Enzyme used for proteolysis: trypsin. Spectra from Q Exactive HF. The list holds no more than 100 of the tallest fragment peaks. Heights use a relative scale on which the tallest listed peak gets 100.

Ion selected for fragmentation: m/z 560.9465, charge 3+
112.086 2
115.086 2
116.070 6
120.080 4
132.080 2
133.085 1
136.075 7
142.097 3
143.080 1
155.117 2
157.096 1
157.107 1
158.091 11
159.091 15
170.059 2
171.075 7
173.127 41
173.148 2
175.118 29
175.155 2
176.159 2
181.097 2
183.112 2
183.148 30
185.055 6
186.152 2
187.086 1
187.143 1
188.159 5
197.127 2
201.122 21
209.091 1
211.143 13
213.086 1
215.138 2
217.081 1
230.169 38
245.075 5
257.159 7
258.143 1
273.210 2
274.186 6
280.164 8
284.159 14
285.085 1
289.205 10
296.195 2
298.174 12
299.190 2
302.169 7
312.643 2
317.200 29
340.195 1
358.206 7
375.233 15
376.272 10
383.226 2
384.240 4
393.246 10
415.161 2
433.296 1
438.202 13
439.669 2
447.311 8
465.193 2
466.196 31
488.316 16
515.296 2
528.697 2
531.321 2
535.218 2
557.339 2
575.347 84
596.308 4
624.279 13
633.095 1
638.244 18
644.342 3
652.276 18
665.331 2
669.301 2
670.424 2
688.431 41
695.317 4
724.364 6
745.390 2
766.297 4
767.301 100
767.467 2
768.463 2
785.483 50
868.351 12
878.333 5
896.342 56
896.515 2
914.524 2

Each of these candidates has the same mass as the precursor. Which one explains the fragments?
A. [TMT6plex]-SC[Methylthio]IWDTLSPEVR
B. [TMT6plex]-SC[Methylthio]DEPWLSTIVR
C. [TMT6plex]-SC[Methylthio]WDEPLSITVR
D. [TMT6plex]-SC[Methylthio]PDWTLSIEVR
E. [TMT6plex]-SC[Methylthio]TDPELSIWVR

C; [TMT6plex]-SC[Methylthio]WDEPLSITVR.

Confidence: confident, 99%
Annotation: 112.086 imm. R-NH3 | 157.107 y1-H2O | 158.091 y1-NH3 | 159.091 imm. W | 173.127 internal LS-CO | 175.118 y1 | 183.112 internal LS-H2O | 183.148 internal PL-CO | 187.143 internal IT-CO | 197.127 internal IT-H2O | 201.122 internal LS | 211.143 internal PL | 215.138 internal IT | 217.081 internal DE-CO | 230.169 intact tag | 245.075 internal DE | 257.159 y2-NH3 | 274.186 y2 | 280.164 internal PLS-H2O | 284.159 internal SIT-H2O | 289.205 a1 | 298.174 internal PLS | 302.169 internal SIT | 317.200 b1 | 358.206 y3-NH3 | 375.233 y3 | 384.240 y7-H2O++ | 393.246 y7++ | 438.202 a2 | 466.196 b2 | 488.316 y4 | 557.339 y5-H2O | 575.347 y5 | 624.279 a3 | 652.276 b3 | 670.424 y6-H2O | 688.431 y6 | 767.301 b4 | 767.467 y7-H2O | 768.463 y7-NH3 | 785.483 y7 | 868.351 a5 | 878.333 b5-H2O | 896.342 b5 | 896.515 y8-H2O | 914.524 y8